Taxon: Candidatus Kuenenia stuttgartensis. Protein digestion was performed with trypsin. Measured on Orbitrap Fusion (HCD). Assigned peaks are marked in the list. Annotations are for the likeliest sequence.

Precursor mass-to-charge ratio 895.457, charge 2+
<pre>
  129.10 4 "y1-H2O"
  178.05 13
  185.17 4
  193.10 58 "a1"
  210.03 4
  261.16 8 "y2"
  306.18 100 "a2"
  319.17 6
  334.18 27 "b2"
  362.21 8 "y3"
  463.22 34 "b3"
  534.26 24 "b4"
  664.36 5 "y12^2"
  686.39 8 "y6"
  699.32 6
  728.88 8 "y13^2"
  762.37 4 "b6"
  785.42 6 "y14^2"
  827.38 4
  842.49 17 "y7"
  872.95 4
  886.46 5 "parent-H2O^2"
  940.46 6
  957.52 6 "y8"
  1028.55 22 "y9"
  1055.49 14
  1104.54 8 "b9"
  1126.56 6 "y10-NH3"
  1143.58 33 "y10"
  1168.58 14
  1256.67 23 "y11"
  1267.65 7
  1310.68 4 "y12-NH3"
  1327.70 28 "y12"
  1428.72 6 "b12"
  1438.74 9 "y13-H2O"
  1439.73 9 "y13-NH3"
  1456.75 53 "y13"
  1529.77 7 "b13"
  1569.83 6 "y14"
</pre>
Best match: [Carbamidomethyl]-YIEALDADRPNLTNK
Confidence: toss-up